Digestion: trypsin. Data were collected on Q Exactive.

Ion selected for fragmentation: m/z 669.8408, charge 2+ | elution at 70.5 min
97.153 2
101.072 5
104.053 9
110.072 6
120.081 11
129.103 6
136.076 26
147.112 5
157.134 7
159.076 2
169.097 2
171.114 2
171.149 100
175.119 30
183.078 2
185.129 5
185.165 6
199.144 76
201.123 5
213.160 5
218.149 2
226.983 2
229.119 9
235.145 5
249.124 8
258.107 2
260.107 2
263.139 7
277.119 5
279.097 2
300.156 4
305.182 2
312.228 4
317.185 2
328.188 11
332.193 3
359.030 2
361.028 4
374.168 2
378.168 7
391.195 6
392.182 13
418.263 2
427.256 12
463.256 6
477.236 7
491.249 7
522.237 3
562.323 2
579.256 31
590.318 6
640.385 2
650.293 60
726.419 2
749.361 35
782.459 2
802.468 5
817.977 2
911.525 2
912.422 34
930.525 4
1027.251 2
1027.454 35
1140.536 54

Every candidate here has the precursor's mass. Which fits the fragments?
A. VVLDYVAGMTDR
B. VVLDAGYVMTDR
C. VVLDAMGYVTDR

The answer is A.

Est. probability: 0.99
Identified fragments:
imm M 104.053
imm Y 136.076
internal VA 171.114
a2 171.149
y1 175.119
internal VL-28 185.165
b2 199.144
internal LD-28 201.123
internal VL 213.160
internal LD 229.119
internal YV-28 235.145
internal AGM 260.107
internal YV 263.139
internal DY 279.097
b3 312.228
internal VLD 328.188
y3-17 374.168
internal DYV 378.168
y3 391.195
internal LDY 392.182
b4 427.256
internal VLDY 491.249
y4 522.237
a5 562.323
y5 579.256
b5 590.318
y6 650.293
y7 749.361
y8 912.422
y9 1027.454
y10 1140.536